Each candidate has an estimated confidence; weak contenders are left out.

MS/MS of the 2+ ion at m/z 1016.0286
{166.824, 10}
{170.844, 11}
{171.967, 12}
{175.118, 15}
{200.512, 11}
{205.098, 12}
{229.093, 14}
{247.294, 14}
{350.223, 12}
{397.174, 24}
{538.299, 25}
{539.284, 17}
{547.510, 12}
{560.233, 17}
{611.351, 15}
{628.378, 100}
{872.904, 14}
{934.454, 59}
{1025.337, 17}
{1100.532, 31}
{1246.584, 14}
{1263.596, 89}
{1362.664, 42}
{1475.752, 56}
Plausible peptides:
1) ITNGGILVYNENDPEVKR 0.90
Mods: none; Chemical formula: C88H143N25O30; Precursor error: -0.3 ppm; Matched intensity: 63%; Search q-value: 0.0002; Protein's organism: Flavobacterium johnsoniae; Order taken from the database: I1-I6, N10-D13, P14-K17
Peak identities:
* 628.378 = y5
* 1263.596 = y10
* 1475.752 = y12
* 1362.664 = y11
* 1100.532 = y9
* 538.299 = b6-H2O
* 539.284 = b6-NH3
* 611.351 = y5-NH3
* 175.118 = y1
* 229.093 = int(NGG)

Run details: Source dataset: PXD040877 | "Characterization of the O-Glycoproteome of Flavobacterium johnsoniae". The sample was obtained from Flavobacterium johnsoniae UW101. Experimental condition: strain: UW101; extract: SDS-PAGE gel bands, trypsin digest. The protease used was trypsin. The peptides were measured on Orbitrap Fusion Lumos.